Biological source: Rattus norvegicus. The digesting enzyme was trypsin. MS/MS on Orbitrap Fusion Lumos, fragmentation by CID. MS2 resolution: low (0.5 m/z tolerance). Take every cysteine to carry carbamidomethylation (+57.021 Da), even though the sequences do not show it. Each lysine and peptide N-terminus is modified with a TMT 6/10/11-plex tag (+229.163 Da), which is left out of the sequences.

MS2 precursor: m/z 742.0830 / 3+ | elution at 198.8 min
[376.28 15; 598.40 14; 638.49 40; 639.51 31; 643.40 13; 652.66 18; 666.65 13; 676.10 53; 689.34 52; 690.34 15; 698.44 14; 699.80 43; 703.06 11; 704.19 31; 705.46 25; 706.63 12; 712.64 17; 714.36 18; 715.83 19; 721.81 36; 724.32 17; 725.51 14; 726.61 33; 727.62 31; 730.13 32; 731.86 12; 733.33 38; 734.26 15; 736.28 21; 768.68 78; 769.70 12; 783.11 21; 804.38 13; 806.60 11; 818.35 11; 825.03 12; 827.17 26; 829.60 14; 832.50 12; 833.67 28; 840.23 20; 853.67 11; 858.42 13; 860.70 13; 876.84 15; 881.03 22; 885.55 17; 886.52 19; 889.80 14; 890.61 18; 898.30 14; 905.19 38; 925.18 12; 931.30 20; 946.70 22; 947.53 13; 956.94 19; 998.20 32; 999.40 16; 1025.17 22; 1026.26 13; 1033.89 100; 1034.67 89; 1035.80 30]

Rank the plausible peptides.
1. WGTDEEKFITILGTR (0.99)

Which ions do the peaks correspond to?
y10++	704.19
y11++	768.68
y13++	876.84
y14++	905.19
b4	689.34
b5	818.35
b8++	726.61
b9++	783.11
b10++	833.67
b12++	946.70
y6-NH3	643.40
prec-H2O+++	736.28
b4 13C	690.34

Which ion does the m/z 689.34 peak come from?
m/z 689.34 represents b4, namely the first 4 residues (WGTD), charge 1+.

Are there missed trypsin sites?
After K7; 1 in total.